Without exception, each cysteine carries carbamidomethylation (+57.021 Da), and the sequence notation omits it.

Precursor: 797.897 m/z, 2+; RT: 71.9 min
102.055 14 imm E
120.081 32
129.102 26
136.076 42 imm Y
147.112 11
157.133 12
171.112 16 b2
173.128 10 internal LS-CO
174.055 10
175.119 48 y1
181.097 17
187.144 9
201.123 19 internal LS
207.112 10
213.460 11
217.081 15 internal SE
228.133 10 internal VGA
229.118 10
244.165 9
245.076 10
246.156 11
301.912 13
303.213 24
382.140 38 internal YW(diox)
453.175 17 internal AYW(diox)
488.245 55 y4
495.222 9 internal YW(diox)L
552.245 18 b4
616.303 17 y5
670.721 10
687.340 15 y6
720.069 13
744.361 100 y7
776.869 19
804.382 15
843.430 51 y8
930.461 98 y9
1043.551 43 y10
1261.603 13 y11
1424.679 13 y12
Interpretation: VAYW(diox)LSVGAQPSER
Confidence: 90%
Other possibilities: none in contention
Modifications: dioxidation on W4
Elemental formula: C71H107N19O23
Calculated monoisotopic mass: 1593.7787 Da
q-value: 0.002
Order not shown by the fragments: V1-A2, P11-E13

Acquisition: Proteins were subjected to digestion with trypsin. Which instrument? Q Exactive HF.